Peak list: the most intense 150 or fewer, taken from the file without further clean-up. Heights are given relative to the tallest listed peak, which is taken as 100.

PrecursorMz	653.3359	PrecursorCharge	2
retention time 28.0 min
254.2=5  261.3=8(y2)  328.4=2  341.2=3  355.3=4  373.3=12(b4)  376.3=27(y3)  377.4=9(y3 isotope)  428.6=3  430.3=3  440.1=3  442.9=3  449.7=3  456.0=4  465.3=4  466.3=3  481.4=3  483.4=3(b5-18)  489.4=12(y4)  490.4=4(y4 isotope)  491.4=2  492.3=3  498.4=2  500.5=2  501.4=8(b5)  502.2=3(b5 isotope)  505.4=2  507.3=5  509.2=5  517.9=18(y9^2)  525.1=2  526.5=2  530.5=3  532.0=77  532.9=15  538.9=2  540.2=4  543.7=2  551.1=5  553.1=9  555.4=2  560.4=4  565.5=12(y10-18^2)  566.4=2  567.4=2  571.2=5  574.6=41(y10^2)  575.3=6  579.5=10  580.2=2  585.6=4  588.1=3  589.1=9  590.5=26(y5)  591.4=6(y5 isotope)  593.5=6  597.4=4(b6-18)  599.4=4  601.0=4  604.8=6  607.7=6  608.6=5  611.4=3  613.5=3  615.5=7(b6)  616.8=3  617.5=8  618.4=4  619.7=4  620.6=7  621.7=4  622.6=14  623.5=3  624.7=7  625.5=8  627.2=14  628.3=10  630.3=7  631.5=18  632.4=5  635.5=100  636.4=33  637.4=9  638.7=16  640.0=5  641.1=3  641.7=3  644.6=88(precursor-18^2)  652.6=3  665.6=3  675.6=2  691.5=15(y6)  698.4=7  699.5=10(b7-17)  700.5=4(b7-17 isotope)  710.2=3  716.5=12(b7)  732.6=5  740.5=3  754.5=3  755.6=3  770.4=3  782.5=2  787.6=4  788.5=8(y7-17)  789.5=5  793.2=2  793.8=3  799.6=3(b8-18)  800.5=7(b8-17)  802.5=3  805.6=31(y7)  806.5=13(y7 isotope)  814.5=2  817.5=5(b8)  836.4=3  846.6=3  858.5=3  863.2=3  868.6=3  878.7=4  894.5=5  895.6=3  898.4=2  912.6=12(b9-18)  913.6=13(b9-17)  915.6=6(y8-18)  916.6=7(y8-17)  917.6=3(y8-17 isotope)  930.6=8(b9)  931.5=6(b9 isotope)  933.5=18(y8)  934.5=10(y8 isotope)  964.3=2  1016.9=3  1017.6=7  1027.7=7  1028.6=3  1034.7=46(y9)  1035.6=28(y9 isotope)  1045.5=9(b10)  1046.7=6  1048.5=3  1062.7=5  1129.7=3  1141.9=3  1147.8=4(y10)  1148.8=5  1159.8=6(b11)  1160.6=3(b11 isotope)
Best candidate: GTITQNTTLDNK, high
Modifications: none | Mass error: +0.0 ppm | Backbone bonds with an ion: 10 of 11 | Observed mass: 1304.657 Da | Order taken from the database: G1-T2

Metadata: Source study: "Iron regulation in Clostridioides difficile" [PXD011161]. Organism: Clostridioides difficile 050-P50-2011. Enzymatic digestion was performed using trypsin. Instrument: LTQ Orbitrap Elite, CID. The fragment scans are low resolution (about ±0.5 m/z).